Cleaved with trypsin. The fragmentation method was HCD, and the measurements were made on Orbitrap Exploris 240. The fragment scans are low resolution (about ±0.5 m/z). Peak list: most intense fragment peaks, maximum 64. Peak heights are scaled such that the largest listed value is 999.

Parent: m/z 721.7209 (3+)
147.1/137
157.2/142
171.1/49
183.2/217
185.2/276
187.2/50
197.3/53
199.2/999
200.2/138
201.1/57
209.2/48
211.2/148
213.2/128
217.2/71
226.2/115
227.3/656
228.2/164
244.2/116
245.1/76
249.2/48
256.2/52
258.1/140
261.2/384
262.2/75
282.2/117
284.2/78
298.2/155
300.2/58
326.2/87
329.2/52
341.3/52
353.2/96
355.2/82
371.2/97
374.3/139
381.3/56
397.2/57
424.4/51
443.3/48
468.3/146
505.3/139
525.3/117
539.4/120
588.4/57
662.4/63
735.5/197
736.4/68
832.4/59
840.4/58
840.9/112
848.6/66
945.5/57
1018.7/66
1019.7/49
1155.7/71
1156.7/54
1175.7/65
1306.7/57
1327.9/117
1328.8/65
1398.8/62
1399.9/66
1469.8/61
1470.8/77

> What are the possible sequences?
ILAADPLAAGDHGLITEMLNK, 0.99

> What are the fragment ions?
147.1 -> y1, 185.2 -> b4++, 199.2 -> a2, 209.2 -> b2-H2O, 227.3 -> b2, 244.2 -> y2-NH3, 261.2 -> y2, 298.2 -> b3, 341.3 -> a4, 374.3 -> y3, 505.3 -> y4, 735.5 -> y6 or y14++, 840.9 -> y16++, 848.6 -> y7, 1018.7 -> y9, 1019.7 -> y9 M+1, 1155.7 -> y10, 1156.7 -> y10 M+1, 1398.8 -> y13, 1399.9 -> y13 M+1, 1469.8 -> y14

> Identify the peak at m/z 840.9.
m/z 840.9 is due to y16++, that is, the last 16 residues (PLAAGDHGLITEMLNK), charge 2+.

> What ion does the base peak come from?
The ion at m/z 199.2 is a2, corresponding to the first 2 residues (IL), charge 1+, minus CO.

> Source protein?
Ragulator complex protein LAMTOR1 (725789, A0A7M7FYP8), residues 124 to 144.